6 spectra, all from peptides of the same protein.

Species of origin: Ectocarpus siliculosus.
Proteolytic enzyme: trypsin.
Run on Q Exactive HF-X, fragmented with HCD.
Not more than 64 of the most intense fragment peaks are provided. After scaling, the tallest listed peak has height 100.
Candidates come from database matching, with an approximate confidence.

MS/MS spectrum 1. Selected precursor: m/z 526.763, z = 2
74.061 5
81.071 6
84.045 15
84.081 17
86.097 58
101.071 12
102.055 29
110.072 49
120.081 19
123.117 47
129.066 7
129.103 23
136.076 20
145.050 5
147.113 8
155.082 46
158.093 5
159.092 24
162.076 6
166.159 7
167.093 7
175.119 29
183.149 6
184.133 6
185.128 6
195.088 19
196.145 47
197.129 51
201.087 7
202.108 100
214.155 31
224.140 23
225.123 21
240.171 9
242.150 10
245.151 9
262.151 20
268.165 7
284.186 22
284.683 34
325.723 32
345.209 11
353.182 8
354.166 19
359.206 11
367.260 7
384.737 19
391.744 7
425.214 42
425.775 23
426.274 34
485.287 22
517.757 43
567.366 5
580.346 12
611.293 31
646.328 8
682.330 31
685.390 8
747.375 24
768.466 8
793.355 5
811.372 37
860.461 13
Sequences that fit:
* QLEAWYSR - 99%
Peak identities: immonium L/I at 86.097; precursor-H2O 2+ at 517.757; y(3) at 425.214; y(6) at 811.372; y(5) at 682.330; a(2) at 214.155; y(4) at 611.293; immonium E at 102.055; y(1) at 175.119; immonium W at 159.092; b(2)-H2O at 224.140; b(2)-NH3 at 225.123; y(2) at 262.151; immonium Y at 136.076; b(3)-NH3 at 354.166; immonium E-H2O at 84.045; a(1) at 101.071; b(2) at 242.150; b(3)-H2O at 353.182; y(1)-NH3 at 158.093; y(6)-H2O at 793.355

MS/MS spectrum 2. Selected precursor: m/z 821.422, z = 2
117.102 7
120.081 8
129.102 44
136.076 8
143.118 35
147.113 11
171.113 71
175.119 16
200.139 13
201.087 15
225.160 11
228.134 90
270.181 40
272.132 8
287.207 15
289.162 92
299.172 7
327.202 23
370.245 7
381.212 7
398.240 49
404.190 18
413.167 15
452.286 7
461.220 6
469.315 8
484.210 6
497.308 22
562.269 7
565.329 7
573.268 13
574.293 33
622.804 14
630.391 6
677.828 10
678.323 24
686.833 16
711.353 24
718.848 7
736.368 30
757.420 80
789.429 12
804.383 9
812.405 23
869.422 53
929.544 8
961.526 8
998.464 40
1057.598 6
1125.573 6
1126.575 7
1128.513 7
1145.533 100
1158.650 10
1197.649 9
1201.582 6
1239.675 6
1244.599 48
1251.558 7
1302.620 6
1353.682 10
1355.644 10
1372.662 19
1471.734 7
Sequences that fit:
* AVVQVFEGTHGIDNR - 99%
Peak identities: y(10) at 1145.533; y(2) at 289.162; internal VQ at 228.134; b(2) at 171.113; y(8) at 869.422; b(4) at 398.240; y(11) at 1244.599; y(9) at 998.464; b(3) at 270.181; a(2) at 143.118; y(5) at 574.293; y(13) 2+ at 736.368; y(12)-NH3 2+ at 678.323; y(6) at 711.353; y(7) at 812.405; internal VVQ at 327.202; b(5) at 497.308; y(12) at 1372.662; y(3) at 404.190; y(1) at 175.119; y(12) 2+ at 686.833; y(11) 2+ at 622.804; internal VQ-CO at 200.139; y(10) 2+ at 573.268; b(13) at 1353.682; y(12)-NH3 at 1355.644; y(12)-H2O 2+ at 677.828; y(2)-NH3 at 272.132; a(5) at 469.315; immonium F at 120.081; b(4)-NH3 at 381.212; a(4) at 370.245; y(10)-NH3 at 1128.513; y(13) at 1471.734; b(11) iso1 at 1126.575; b(11) at 1125.573

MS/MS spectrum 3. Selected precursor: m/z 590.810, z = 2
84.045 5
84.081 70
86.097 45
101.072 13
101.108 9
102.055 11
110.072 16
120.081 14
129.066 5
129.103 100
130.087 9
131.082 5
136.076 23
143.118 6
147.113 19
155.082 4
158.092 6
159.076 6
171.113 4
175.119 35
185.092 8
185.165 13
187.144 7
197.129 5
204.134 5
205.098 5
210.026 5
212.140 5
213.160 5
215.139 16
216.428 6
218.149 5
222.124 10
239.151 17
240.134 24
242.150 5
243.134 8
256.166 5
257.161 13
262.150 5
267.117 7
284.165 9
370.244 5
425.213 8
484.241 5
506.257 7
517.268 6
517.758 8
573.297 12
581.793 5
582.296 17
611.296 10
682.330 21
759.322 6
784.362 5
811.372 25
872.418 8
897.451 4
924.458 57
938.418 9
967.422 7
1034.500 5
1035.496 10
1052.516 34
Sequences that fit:
* KQLEAWYSR - 99%
Peak identities: immonium K-NH3 at 84.081; y(7) at 924.458; immonium L/I at 86.097; y(1) at 175.119; y(8) at 1052.516; y(6) at 811.372; b(2)-NH3 at 240.134; immonium Y at 136.076; y(5) at 682.330; precursor-NH3 2+ at 582.296; b(2)-H2O at 239.151; internal LE-CO at 215.139; b(2) at 257.161; immonium Q at 101.072; immonium E at 102.055; y(4) at 611.296; y(8)-NH3 at 1035.496; a(1) at 101.108; y(3) at 425.213; internal LE at 243.134; y(8)-H2O 2+ at 517.758; y(1)-NH3 at 158.092; y(2) at 262.150; internal QL at 242.150; immonium E-H2O at 84.045; b(3) at 370.244; y(8)-H2O at 1034.500

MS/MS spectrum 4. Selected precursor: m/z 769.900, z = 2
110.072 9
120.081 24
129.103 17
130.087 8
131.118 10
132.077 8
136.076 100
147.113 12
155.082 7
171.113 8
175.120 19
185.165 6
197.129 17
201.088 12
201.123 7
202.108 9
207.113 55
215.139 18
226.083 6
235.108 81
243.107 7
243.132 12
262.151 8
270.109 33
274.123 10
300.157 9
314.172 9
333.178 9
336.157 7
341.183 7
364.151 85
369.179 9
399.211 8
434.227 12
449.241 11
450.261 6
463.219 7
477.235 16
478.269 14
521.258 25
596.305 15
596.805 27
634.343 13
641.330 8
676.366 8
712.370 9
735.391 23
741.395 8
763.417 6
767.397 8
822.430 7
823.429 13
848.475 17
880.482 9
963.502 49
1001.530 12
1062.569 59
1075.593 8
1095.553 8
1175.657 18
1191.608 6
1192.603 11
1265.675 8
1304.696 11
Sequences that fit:
* YAEIVDLTLSTGEK - 99%
Peak identities: immonium Y at 136.076; b(3) at 364.151; b(2) at 235.108; y(10) at 1062.569; a(2) at 207.113; y(9) at 963.502; y(5) at 521.258; y(7) at 735.391; internal LT at 215.139; y(11) at 1175.657; y(1)-H2O at 129.103; y(8) at 848.475; internal LT-H2O at 197.129; b(4) at 477.235; y(6) at 634.343; y(1) at 147.113; y(4) at 434.227; internal AE at 201.088; internal EI at 243.132; a(4) at 449.241; y(12) at 1304.696; internal AEI at 314.172; y(3) at 333.178; y(1)-NH3 at 130.087; a(3) at 336.157; internal LS at 201.123

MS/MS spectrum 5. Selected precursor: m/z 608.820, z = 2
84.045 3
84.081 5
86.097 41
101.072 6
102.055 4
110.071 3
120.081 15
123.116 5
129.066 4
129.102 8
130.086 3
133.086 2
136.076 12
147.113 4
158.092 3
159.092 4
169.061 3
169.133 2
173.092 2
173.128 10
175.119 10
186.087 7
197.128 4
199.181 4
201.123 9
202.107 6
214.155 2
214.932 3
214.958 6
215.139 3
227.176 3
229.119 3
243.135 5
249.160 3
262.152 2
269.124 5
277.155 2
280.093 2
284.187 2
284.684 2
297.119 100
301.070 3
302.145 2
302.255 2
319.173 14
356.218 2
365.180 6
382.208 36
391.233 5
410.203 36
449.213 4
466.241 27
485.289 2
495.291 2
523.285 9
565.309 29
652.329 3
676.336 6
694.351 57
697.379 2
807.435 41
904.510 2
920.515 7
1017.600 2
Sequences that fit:
* [-17.0265]-QGQILEVFGSR - 99%
Peak identities: b(3) at 297.119; y(6) at 694.351; immonium L/I at 86.097; y(7) at 807.435; b(4) at 410.203; a(4) at 382.208; y(5) at 565.309; y(4) at 466.241; immonium F at 120.081; y(3) at 319.173; y(1) at 175.119; internal EV-CO at 201.123; b(5) at 523.285; internal GQ at 186.087; y(8) at 920.515; immonium Q at 101.072; y(6)-H2O at 676.336; internal LE at 243.135; a(3) at 269.124; internal IL-CO at 199.181; y(4)-NH3 at 449.213; immonium E at 102.055; internal EV at 229.119; a(1) at 84.045; b(6) at 652.329; internal LE-CO at 215.139; b(2) at 169.061; internal IL at 227.176; y(1)-NH3 at 158.092; internal ILE at 356.218; y(3)-NH3 at 302.145; y(2) at 262.152; b(3)-NH3 at 280.093; a(5) at 495.291

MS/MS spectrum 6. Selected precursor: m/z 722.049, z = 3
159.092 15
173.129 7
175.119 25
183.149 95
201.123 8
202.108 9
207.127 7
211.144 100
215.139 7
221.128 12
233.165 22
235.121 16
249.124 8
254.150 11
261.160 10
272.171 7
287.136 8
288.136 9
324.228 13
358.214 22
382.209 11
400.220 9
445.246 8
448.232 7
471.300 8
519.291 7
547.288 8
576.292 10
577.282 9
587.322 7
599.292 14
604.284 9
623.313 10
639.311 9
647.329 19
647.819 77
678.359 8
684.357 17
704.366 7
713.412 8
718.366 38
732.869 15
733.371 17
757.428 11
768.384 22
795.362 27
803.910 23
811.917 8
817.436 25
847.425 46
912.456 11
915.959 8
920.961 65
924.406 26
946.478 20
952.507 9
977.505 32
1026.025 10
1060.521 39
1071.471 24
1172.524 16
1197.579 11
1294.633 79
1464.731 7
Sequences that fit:
* IPLFSAAGLPHNEVAAQIC[+57.0215]R - 99%
Peak identities: b(2) at 211.144; a(2) at 183.149; y(11) at 1294.633; y(11) 2+ at 647.819; y(17) 2+ at 920.961; y(16) 2+ at 847.425; y(9) at 1060.521; y(6) at 718.366; y(18) 2+ at 977.505; y(1) at 175.119; y(7) at 817.436; y(15) 2+ at 803.910; internal PLF at 358.214; internal LF-CO at 233.165; y(14) 2+ at 768.384; y(8) at 946.478; y(5) at 647.329; y(19) 3+ at 684.357; y(13) 2+ iso1 at 733.371; internal PH at 235.121; y(13) 2+ at 732.869; y(10) 2+ at 599.292; b(3) at 324.228; y(10) at 1197.579; b(8) at 757.428; y(19) 2+ at 1026.025; internal LF at 261.160; y(4) at 576.292; y(11)-NH3 2+ at 639.311; internal PLFS at 445.246; internal SAAG at 287.136; b(4) at 471.300; internal PLFSAA at 587.322; y(12) 2+ at 704.366; y(3) at 448.232; y(13) at 1464.731

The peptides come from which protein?
Vacuolar proton pump subunit B (Esi_0111_0009, D8LCT6).

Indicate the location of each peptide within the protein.
YAEIVDLTLSTGEK (48-61), QGQILEVFGSR (63-73), AVVQVFEGTHGIDNR (74-88), IPLFSAAGLPHNEVAAQICR (169-188), KQLEAWYSR (468-476), QLEAWYSR (469-476).

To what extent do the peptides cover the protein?
The protein has 497 residues and they cover 69 of them (14%).